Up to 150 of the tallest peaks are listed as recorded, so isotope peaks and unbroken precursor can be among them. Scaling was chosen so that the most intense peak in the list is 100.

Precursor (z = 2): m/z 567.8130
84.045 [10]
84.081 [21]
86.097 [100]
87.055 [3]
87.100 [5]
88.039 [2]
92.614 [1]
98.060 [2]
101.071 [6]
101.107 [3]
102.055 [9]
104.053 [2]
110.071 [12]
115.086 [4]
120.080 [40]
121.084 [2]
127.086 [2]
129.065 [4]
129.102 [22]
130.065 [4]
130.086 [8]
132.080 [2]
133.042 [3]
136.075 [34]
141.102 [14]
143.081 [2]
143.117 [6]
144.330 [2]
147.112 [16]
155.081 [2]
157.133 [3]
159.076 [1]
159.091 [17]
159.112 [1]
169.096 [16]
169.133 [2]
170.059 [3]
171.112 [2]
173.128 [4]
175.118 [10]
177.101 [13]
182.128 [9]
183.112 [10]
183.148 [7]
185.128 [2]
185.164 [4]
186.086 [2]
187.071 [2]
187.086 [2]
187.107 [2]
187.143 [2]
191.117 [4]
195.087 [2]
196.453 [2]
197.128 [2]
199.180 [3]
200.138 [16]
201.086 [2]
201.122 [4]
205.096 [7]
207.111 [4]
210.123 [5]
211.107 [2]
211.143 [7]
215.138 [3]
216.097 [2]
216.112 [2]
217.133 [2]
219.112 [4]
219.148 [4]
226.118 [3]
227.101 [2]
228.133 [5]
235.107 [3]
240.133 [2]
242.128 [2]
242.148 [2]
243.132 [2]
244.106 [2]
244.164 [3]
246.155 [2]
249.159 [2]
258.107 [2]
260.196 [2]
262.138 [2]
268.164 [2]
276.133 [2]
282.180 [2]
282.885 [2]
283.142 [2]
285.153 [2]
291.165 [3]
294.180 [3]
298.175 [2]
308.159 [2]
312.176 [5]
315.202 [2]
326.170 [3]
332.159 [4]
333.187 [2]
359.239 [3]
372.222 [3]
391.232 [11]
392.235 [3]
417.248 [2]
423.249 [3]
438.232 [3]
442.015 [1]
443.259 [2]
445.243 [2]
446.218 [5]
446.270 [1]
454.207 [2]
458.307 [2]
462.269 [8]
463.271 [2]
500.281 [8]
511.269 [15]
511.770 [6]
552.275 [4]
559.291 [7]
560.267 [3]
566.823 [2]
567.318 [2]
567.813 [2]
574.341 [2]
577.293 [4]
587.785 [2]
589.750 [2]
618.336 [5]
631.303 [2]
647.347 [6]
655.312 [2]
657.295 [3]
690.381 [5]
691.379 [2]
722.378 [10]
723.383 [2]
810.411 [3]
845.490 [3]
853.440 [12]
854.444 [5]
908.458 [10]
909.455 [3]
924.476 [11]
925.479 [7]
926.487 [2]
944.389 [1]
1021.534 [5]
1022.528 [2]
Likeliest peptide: IPAYLDAPFK
ID confidence: 99%
PTMs: none
Molecular formula: C56H83N11O14
Error: -0.6 ppm
Explained intensity: 52%
Source protein: Platelet-activating factor acetylhydrolase (PLA2G7, A0A671VME2)
Species: Sparus aurata
Measured neutral mass: 1133.611 Da
Order not fixed by the main ion series: none
Assigned peaks:
84.081	immonium K-17
86.097	immonium L/I
87.100	immonium L/I M+1
88.039	immonium D
101.107	immonium K
120.080	immonium F
121.084	immonium F M+1
129.102	y(1)-18
130.086	y(1)-17
136.075	immonium Y
141.102	int. PA-28
147.112	y(1)
159.076	int. DA-28
169.096	int. PA
183.148	a(2)
187.071	int. DA
207.111	int. AY-28
211.143	b(2)
235.107	int. AY
282.180	b(3)
294.180	y(2)
332.159	int. PAY
391.232	y(3)
392.235	y(3) M+1
417.248	a(4)
445.243	b(4)
462.269	y(4)
463.271	y(4) M+1
511.269	y(9)(2+)
511.770	y(9)(2+) M+1
560.267	y(5)-17
567.813	prec(2+)
577.293	y(5)
631.303	int. PAYLDA
690.381	y(6)
691.379	y(6) M+1
853.440	y(7)
854.444	y(7) M+1
924.476	y(8)
925.479	y(8) M+1
926.487	y(8) M+2
1021.534	y(9)

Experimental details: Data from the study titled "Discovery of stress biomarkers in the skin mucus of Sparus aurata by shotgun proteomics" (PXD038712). In terms of species, the sample is from Sparus aurata. Conditions of this sample: material: skin mucus; treatment: repeated net-handling. Protease used: trypsin. The instrument used was Q Exactive.